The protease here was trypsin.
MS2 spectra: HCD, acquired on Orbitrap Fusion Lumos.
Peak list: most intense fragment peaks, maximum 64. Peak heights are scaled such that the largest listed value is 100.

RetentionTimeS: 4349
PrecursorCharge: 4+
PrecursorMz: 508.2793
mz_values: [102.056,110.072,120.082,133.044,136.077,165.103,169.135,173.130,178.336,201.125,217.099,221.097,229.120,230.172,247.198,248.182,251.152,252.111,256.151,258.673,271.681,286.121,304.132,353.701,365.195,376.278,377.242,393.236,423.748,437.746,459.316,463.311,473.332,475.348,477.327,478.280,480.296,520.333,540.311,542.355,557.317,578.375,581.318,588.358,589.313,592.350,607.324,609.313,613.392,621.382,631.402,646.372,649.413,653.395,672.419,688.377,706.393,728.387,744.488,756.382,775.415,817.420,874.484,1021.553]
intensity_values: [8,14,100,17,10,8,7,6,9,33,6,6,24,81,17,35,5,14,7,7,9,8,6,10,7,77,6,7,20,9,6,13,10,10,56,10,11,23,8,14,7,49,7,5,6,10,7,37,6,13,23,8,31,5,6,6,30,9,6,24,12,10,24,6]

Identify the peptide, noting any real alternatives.
  VELLHNPAFC[+57.0215]SLATTK[+229.1629] [0.99]

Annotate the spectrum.
102.056 (E immonium), 110.072 (H immonium), 120.082 (F immonium), 133.044 (C(cam) immonium), 201.125 (a2), 229.120 (b2), 230.172 (cleaved tag), 251.152 (internal LH), 252.111 (internal HN), 353.701 (b6^2), 365.195 (internal LHN), 376.278 (y1), 437.746 (b8^2), 459.316 (y2-18), 477.327 (y2), 478.280 (internal LLHN), 578.375 (y3), 592.350 (b5), 631.402 (y4-18), 649.413 (y4), 688.377 (b6-18), 706.393 (b6), 744.488 (y5-18), 874.484 (b8), 1021.553 (b9)